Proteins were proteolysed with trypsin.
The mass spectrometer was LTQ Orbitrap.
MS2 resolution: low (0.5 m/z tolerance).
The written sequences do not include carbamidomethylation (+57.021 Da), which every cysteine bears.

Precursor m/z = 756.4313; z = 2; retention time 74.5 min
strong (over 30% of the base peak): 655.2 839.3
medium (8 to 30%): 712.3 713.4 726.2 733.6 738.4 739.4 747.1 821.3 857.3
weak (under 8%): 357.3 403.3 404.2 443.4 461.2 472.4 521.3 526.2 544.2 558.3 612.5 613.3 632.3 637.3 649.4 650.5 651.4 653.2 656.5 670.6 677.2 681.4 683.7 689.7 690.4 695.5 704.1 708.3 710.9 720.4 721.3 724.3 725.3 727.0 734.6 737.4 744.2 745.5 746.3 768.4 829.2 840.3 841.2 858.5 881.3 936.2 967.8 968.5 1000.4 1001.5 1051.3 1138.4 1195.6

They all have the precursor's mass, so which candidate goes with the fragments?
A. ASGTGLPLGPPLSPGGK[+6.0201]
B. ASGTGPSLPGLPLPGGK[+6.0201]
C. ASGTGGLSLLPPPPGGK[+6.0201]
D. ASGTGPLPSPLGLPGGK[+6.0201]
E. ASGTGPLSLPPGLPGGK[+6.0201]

(C)
Matched b and y ions by option: 4 for A, 9 for B, 14 for C, 8 for D and 7 for E.

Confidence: confident
Explained peaks: 461.2 -> y5+; 526.2 -> b7-H2O+; 558.3 -> y6+; 613.3 -> b8-H2O+; 637.3 -> y7-H2O+; 655.2 -> y7+; 726.2 -> b9-H2O+; 727.0 -> b9-H2O+ isotope; 744.2 -> b9+; 747.1 -> p-H2O++; 768.4 -> y8+; 839.3 -> b10-H2O+; 840.3 -> b10-H2O+ isotope; 857.3 -> b10+; 858.5 -> b10+ isotope; 881.3 -> y9+; 968.5 -> y10+